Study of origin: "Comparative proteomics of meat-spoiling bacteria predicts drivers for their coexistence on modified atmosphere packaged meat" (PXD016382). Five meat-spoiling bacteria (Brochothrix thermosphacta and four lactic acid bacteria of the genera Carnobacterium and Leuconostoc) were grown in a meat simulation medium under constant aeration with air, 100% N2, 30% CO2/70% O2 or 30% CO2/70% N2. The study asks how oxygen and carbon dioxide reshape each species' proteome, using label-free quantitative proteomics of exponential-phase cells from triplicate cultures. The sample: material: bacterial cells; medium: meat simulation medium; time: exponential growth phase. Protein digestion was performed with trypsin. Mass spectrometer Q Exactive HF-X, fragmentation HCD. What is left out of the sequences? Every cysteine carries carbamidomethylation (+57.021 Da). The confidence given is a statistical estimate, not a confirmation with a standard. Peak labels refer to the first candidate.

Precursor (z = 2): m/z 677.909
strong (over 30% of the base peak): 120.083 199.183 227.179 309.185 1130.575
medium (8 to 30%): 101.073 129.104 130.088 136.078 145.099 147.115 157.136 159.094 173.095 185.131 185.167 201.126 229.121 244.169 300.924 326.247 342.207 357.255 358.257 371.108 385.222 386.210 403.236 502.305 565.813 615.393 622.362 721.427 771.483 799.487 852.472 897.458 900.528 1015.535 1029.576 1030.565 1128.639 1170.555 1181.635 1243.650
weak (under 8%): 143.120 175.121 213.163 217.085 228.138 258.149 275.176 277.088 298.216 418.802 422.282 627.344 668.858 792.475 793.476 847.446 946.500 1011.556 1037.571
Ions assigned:
mz,ion
101.073,Q immonium
129.104,y1-H2O
130.088,y1-NH3
147.115,y1
199.183,a2
227.179,b2
258.149,y2-NH3
275.176,y2
326.247,b3
342.207,internal LVE
385.222,y3-H2O
386.210,y3-NH3
403.236,y3
502.305,y4
615.393,y5
771.483,y7
900.528,y8
1011.556,y9-H2O
1029.576,y9
1128.639,y10
Leading candidate: LLVEEGVLVQQK
Estimated confidence: very strong
Calculated monoisotopic mass: 1353.7868 Da; Explained intensity: 41%; Bonds covered: 9 of 11; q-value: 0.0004